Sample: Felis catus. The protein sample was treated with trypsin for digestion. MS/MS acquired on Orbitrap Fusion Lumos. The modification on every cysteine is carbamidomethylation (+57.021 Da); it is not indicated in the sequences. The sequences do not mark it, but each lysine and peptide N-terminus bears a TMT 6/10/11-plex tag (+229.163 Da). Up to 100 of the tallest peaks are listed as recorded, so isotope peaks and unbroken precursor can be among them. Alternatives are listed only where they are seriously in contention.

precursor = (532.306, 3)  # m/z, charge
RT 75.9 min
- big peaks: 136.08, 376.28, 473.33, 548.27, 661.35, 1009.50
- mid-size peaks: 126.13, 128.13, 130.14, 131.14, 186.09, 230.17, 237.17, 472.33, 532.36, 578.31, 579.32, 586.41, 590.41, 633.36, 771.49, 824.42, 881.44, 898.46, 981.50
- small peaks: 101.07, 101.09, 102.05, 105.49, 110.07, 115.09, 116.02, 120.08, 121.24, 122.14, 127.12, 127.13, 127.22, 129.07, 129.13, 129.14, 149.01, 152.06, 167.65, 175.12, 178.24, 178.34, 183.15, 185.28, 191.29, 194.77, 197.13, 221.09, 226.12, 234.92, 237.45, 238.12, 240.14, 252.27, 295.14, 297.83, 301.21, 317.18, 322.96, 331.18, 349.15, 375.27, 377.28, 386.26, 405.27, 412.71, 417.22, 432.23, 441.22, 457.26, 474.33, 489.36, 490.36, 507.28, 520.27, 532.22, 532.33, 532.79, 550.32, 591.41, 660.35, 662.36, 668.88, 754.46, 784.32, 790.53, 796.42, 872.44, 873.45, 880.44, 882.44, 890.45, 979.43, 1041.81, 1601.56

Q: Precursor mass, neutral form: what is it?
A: 1593.896 Da, the result of (m/z minus 1.00728) times 3.

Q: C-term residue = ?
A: Residue: lysine (K).

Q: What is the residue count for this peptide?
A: It contains 10 residues.

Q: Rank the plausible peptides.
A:
1. ASCLYGQLPK [near certain]

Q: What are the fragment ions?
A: y(2) at 473.33, b(4) at 661.35, imm Y at 136.08, y(1) at 376.28, b(3) at 548.27, b(7) at 1009.50, y(2)^2+ at 237.17, b(5) at 824.42, whole tag at 230.17, reporter at 126.13, b(6) at 881.44, reporter at 130.14, a(7) at 981.50, y(3) at 586.41, reporter at 131.14, a(4) at 633.36, int GQ at 186.09, reporter at 128.13, y(5) at 771.49, reporter at 127.12, y(1) M+1 at 377.28, y(2) M+1 at 474.33, int YG at 221.09, a(3) at 520.27, imm Q at 101.07, reporter at 129.13, b(4) M+1 at 662.36, a(5) at 796.42, b(6) M+1 at 882.44, b(1) at 301.21, int YGQ at 349.15, y(5)-NH3 at 754.46, reporter at 127.13, reporter at 129.14

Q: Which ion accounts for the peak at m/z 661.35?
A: What appears at m/z 661.35 is b(4), namely the first 4 residues (ASCL), charge 1+.

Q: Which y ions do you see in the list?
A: y1, y2, y3 and y5.

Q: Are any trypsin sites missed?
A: Zero.